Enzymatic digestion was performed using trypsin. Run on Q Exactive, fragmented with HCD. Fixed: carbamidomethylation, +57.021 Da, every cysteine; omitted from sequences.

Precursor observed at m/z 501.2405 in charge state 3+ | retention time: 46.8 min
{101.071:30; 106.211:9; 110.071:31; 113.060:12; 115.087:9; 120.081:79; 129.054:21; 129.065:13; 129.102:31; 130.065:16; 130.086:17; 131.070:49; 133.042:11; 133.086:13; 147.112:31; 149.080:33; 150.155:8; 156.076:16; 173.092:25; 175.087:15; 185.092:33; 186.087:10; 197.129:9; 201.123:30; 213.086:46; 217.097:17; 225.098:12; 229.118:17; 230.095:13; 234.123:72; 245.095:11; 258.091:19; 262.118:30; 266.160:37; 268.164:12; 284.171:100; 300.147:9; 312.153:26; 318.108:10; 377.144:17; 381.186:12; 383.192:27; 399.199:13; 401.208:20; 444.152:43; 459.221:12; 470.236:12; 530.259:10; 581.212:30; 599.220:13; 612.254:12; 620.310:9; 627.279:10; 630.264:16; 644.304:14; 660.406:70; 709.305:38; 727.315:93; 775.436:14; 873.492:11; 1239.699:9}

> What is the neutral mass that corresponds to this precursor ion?
Evaluating 3 × (m/z − 1.00728) gives 1500.700 Da.

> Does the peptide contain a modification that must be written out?
Yes, namely deamidation on N11.

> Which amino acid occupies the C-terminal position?
Lysine (K)

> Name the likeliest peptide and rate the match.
{"NFDLTAIPCAN[Deamidated]HK": "99%"}

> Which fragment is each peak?
110.071 is imm H, 120.081 is imm F, 129.102 is y1-H2O, 130.086 is y1-NH3, 133.042 is imm C(cam), 147.112 is y1, 234.123 is a2, 245.095 is b2-NH3, 262.118 is b2, 266.160 is y2-H2O, 284.171 is y2, 377.144 is b3, 381.186 is y3-H2O, 399.199 is y3, 444.152 is int PCAN[Deamidated], 470.236 is y4, 581.212 is int PCAN[Deamidated]H, 630.264 is y5, 644.304 is b6-H2O, 727.315 is y6

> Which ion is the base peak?
The ion y2 gives the peak at m/z 284.171; it corresponds to the last 2 residues (HK), charge 1+.